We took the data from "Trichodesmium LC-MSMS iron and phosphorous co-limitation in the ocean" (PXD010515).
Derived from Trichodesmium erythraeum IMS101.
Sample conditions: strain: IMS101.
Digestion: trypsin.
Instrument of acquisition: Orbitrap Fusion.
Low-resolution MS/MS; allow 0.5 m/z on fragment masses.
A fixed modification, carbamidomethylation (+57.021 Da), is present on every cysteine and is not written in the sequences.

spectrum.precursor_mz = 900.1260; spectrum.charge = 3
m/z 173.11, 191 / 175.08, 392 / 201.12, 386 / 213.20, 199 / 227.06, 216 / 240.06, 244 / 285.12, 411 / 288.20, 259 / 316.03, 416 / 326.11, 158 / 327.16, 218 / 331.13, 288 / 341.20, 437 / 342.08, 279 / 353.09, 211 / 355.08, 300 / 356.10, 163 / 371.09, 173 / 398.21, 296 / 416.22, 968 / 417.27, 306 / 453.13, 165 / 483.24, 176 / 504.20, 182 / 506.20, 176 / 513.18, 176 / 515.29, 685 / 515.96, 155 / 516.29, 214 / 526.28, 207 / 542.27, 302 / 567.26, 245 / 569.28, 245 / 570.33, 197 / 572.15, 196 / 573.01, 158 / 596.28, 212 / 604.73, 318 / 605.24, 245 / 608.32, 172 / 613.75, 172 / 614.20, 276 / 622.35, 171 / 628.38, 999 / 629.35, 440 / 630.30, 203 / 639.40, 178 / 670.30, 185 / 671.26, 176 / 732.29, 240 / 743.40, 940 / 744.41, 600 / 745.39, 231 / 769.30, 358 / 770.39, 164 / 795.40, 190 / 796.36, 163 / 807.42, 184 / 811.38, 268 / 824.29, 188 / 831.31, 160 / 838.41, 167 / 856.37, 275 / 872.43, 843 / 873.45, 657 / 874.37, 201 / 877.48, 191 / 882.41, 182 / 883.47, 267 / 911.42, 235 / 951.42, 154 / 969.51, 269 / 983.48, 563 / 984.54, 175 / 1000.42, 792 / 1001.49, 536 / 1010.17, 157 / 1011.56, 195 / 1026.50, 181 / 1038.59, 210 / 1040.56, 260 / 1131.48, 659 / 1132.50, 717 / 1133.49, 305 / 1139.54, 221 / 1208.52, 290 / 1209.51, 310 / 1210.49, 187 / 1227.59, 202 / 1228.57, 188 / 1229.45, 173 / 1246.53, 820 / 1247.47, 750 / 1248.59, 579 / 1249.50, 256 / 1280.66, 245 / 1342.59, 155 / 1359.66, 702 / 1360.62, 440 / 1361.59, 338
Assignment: AEDPEKVLEQSIIDMQEDLVQLR
Assignment confidence: 0.99
Modified residues: none; Elemental formula: C115H192N30O42S; Intensity explained: 48%; Cleavages seen: 19 of 22; Protein: Phage shock protein A, PspA (Tery_4082, Q10XD3); Residues: 22-44; Taxon: Trichodesmium erythraeum; Order taken from the database: A1-E2, P4-E5, K6-V7
Marked peaks: 628.38 [y5], 416.22 [y3], 743.40 [y6], 872.43 [y7], 1246.53 [y10], 1000.42 [y8], 1247.47 [y10 13C], 1359.66 [y11], 515.29 [y4], 1131.48 [y9], 983.48 [y8-NH3 or a9], 1001.49 [y8 13C], 629.35 [y5 13C], 1360.62 [y11 13C], 316.03 [b3], 175.08 [y1], 201.12 [b2], 769.30 [b7], 417.27 [y3 13C], 542.27 [b5], 398.21 [y3-H2O], 1208.52 [b11-H2O], 969.51 [b17-H2O(2+)], 288.20 [y2], 1139.54 [b10], 1011.56 [b9], 173.11 [a2], 795.40 [y20(3+)], 670.30 [b6 or b12(2+)], 882.41 [b8], 506.20 [b9(2+)], 613.75 [b11(2+)], 770.39 [b7 13C], 1342.59 [y11-NH3]